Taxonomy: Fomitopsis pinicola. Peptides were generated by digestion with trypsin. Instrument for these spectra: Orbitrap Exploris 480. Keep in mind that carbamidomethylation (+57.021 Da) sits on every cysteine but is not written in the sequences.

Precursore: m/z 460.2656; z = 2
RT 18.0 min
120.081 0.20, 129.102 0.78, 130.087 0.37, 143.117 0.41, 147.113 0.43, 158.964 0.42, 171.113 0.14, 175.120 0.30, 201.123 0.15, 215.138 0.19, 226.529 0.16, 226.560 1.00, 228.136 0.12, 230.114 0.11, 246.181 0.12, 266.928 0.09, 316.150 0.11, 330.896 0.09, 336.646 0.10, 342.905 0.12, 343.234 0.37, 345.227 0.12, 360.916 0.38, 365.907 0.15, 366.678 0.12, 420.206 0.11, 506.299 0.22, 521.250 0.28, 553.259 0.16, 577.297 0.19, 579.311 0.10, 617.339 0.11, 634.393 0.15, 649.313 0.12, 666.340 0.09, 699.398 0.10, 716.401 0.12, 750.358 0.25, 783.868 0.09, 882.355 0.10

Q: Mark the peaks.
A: y1 at 147.113 | y2 at 246.181 | y3 at 343.234 | y4 at 506.299 | y5 at 634.393 | b5 at 577.297 | y1-H2O at 129.102 | y1-NH3 at 130.087

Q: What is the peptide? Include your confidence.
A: GDIKYPVK
Probability correct: 0.98
Apparently also in the isolation window: GITQTGMGR, 2+, precursor 460.73. Ions: b2 at 171.113 | y1 at 175.120 | y4 at 420.206 | y5 at 521.250 | y6 at 649.313 | y7 at 750.358